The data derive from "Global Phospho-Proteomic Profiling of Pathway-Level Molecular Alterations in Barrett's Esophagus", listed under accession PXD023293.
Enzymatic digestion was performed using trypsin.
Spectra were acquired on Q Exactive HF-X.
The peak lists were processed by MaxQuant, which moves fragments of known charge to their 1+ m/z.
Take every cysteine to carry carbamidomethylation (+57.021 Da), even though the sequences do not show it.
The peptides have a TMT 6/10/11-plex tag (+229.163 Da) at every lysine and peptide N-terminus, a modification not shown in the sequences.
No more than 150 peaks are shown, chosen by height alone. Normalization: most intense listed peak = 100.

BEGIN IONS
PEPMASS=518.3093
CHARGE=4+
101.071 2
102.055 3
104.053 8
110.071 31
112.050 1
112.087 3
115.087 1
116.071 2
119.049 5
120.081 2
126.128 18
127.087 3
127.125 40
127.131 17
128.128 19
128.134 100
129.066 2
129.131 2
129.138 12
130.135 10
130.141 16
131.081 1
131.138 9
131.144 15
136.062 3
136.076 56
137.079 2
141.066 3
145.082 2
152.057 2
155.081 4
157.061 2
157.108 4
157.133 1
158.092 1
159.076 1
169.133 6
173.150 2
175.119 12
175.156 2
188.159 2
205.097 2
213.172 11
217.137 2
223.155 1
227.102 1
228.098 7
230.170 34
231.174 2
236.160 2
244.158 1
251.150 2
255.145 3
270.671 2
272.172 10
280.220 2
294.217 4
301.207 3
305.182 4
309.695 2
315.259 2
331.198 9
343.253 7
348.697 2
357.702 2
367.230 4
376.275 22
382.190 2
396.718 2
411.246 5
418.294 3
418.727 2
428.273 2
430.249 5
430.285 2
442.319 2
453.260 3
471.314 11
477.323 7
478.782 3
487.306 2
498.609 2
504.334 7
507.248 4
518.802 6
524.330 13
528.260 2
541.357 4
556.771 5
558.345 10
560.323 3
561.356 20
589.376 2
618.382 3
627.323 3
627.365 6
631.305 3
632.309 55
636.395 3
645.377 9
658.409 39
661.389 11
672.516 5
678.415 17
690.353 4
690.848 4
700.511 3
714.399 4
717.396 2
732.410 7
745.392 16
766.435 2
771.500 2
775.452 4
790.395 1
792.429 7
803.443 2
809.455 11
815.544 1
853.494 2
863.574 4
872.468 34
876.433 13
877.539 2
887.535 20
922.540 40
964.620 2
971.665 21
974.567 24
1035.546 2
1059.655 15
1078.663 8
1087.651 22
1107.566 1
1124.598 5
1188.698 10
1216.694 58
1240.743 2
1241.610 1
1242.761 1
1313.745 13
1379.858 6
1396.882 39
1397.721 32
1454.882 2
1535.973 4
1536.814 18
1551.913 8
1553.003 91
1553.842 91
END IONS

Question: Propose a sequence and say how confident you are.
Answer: KGQDSIEPVPGQK
Assignment confidence: high

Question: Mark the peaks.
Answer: 128.13 (reporter ion), 1216.69 (b7), 127.13 (reporter ion), 658.41 (y4), 230.17 (intact tag), 974.57 (b5), 1087.65 (b6), 376.28 (y1), 887.54 (b4), 561.36 (y3), 128.13 (reporter ion), 126.13 (reporter ion), 127.13 (reporter ion), 130.14 (reporter ion), 131.14 (reporter ion), 1059.66 (a6), 1313.75 (b8), 129.14 (reporter ion), 1188.70 (a7), 130.14 (reporter ion), 131.14 (reporter ion), 504.33 (y2), 294.22 (b1^2), 478.78 (b5-18^2), 102.06 (imm(E)), 487.31 (y2-17), 101.07 (imm(Q)), 231.17 (intact tag M+1), 129.13 (reporter ion), 244.16 (y2-17^2)

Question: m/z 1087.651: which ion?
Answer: Ion b6 is the peak at m/z 1087.651: the first 6 residues (KGQDSI), charge 1+.

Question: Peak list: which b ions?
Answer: b1, b4, b5, b6, b7 and b8.